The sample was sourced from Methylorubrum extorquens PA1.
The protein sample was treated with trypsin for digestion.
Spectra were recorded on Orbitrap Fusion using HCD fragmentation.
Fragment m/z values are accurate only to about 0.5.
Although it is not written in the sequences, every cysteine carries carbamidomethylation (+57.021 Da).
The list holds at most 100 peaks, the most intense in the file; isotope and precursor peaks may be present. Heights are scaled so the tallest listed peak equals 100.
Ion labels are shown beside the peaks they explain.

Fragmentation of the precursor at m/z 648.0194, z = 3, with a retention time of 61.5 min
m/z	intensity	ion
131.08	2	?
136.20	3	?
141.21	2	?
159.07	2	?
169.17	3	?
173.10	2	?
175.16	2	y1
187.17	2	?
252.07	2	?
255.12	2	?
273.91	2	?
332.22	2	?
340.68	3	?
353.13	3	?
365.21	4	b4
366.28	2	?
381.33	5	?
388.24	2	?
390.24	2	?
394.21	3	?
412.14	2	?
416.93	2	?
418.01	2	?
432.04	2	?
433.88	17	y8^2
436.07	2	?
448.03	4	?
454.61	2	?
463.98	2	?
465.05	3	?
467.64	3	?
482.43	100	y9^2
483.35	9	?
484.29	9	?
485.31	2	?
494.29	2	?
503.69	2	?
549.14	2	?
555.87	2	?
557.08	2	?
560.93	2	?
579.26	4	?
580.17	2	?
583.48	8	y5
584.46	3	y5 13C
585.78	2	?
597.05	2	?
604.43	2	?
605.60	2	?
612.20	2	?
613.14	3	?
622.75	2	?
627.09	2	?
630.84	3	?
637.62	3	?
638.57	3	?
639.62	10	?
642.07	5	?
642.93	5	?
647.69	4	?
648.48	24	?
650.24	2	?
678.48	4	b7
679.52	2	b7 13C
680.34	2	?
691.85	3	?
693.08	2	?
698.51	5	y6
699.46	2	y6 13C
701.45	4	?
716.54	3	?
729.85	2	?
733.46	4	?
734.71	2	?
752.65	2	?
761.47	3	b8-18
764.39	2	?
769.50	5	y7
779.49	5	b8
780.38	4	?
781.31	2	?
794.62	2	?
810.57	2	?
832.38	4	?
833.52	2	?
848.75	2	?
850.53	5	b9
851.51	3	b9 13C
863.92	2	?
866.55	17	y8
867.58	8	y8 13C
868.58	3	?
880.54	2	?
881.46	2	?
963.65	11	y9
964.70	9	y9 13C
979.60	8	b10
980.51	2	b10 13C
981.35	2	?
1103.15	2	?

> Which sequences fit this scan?
- GGHIVDVTAEPPADVPLVR - high, 99%

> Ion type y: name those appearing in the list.
y1, y5, y6, y7, y8 and y9.

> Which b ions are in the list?
b4, b7, b8, b9 and b10.

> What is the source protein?
N-acetylglucosamine-6-phosphate deacetylase (Mchl_4694, B7KQS7), residues 33 to 51.